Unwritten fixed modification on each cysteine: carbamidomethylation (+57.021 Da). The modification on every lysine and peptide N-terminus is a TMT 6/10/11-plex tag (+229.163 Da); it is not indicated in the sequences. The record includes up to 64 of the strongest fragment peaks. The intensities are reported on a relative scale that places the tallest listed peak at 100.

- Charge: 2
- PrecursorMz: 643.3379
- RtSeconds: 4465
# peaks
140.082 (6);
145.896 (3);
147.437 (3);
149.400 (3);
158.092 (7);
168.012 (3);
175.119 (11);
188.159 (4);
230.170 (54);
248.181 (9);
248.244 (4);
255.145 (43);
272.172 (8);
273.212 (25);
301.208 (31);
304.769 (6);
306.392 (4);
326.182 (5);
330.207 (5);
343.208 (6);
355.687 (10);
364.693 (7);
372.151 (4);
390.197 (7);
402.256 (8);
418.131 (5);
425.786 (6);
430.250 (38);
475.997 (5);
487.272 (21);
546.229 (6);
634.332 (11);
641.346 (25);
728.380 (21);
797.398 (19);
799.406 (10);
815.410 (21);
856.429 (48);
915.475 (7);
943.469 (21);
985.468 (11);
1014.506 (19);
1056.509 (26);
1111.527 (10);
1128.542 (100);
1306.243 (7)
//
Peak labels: 158.09 y1-NH3, 175.12 y1, 230.17 whole tag, 255.15 y2-NH3, 272.17 y2, 273.21 a1, 301.21 b1, 326.18 y3-NH3, 343.21 y3, 402.26 a2, 430.25 b2, 487.27 b3, 634.33 p-H2O²⁺, 641.35 b5, 728.38 b6, 797.40 b7-H2O, 799.41 y8, 815.41 b7, 856.43 y9, 915.48 a8, 943.47 b8, 985.47 y10, 1014.51 b9
What it could be:
1. AEGPGSSQAPR, 99%
Elemental formula: C50[13C]4H89N16[15N]O19 | Monoisotopic mass: 1284.6625 Da | Cleavages seen: 9 of 10 | Protein match: Alpha-taxilin (TXLNA, P40222) | Residues: 43-53 | Termini: one end was not made by the enzyme | Order taken from the database: P4-G5

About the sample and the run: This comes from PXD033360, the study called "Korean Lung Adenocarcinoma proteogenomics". The analysed material came from Homo sapiens. Experimental condition: material: lung tissue; clinical group: never-smoker lung adenocarcinoma without EGFR or ALK alteration; extract: tryptic peptides, high-pH reversed-phase fraction, global proteome; fraction: 12. Enzyme used for proteolysis: trypsin. Spectra were recorded on Q Exactive using HCD fragmentation.